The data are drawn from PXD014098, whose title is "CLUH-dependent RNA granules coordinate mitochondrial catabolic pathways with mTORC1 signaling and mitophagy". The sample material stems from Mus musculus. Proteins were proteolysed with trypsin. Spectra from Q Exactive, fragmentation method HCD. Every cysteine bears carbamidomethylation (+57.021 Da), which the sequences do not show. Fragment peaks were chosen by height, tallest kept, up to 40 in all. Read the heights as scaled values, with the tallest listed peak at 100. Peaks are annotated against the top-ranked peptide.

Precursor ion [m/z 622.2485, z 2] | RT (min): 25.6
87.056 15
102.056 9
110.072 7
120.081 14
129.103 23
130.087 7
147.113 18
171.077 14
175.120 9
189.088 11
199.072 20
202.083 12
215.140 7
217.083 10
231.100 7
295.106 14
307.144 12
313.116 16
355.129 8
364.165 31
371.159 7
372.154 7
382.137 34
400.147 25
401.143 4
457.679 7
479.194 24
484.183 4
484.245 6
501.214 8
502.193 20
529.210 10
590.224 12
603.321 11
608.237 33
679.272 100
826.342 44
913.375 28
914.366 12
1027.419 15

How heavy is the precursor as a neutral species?
1242.482 Da, found by subtracting 1.00728 from the m/z and multiplying the difference by 2.

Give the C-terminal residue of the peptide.
The residue is lysine (K).

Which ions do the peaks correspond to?
- immonium N, 87.056
- a1, 102.056
- immonium F, 120.081
- y1-H2O, 129.103
- y1-NH3, 130.087
- y1, 147.113
- a2, 189.088
- b2-H2O, 199.072
- int(SN), 202.083
- b2, 217.083
- y2, 307.144
- b3-H2O, 313.116
- y3, 364.165
- b4-H2O, 400.147
- y4, 479.194
- y5-H2O, 590.224
- y5, 608.237
- y6, 679.272
- y7, 826.342
- y8, 913.375
- y9, 1027.419

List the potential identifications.
ESNSFAEN(deam)GCK (very high, 99%)